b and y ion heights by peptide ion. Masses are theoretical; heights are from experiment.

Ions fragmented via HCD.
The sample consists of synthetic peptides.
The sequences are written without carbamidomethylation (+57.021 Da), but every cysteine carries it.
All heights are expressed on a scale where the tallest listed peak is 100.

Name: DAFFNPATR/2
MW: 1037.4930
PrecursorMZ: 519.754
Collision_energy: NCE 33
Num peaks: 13
175.119 7 y1
187.071 22 b2
222.632 3 y4(2+)
276.167 4 y2
279.653 1 y5(2+)
334.140 21 b3
347.204 3 y3
426.722 1 y7(2+)
444.257 83 y4
481.208 1 b4
558.299 80 y5
705.368 100 y6
852.436 30 y7

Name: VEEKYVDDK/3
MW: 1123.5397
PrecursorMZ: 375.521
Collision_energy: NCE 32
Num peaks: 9
147.113 42 y1
229.118 8 b2
262.140 100 y2
377.167 46 y3
384.200 6 y6(2+)
476.235 28 y4
639.298 45 y5
767.393 12 y6
896.436 1 y7

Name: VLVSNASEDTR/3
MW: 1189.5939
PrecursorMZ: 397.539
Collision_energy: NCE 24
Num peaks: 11
175.119 12 y1
213.160 70 b2
276.167 17 y2
312.228 14 b3
391.194 51 y3
513.303 20 b5
520.236 100 y4
584.340 25 b6
607.268 68 y5
678.305 12 y6
879.380 14 y8

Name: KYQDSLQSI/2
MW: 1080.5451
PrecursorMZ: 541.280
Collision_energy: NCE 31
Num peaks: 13
132.102 57 y1
219.134 100 y2
292.166 4 b2
311.645 4 b5(2+)
347.193 5 y3
368.187 2 b6(2+)
420.224 16 b3
475.733 3 b8(2+)
535.251 19 b4
622.283 42 b5
735.367 66 b6
863.426 48 b7
950.458 12 b8

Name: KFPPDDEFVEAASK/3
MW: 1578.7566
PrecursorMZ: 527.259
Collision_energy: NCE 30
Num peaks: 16
147.113 22 y1
234.145 22 y2
276.171 14 b2
302.669 4 y6(2+)
305.182 20 y3
373.223 9 b3
376.219 34 y4
505.262 100 y5
585.303 3 b5
604.330 80 y6
652.804 13 y12(2+)
700.330 28 b6
751.398 45 y7
829.373 57 b7
976.441 30 b8
1075.510 3 b9

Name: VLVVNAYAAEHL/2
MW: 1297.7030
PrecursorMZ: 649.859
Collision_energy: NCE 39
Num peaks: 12
213.160 100 b2
269.161 63 y2
312.228 21 b3
398.203 14 y3
469.241 16 y4
540.278 17 y5
703.341 14 y6
759.440 2 b7
774.378 7 y7
888.421 13 y8
987.489 11 y9
1086.558 4 y10

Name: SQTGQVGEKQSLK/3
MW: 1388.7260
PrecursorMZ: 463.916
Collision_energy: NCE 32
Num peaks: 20
147.113 31 y1
216.098 56 b2
260.197 9 y2
302.195 2 y5(2+)
317.146 3 b3
347.229 13 y3
366.716 1 y6(2+)
395.227 14 y7(2+)
444.761 23 y8(2+)
475.287 12 y4
508.790 12 y9(2+)
537.301 57 y10(2+)
587.825 100 y11(2+)
603.382 20 y5
732.425 11 y6
789.446 98 y7
888.515 46 y8
915.453 3 b9
1016.573 1 y9
1073.595 3 y10

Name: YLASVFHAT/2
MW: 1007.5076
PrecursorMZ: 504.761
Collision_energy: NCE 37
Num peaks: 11
120.066 9 y1
191.103 4 y2
277.155 61 b2
328.162 100 y3
348.192 4 b3
423.229 5 y8(2+)
475.230 35 y4
574.298 9 y5
661.330 19 y6
732.367 44 y7
845.452 8 y8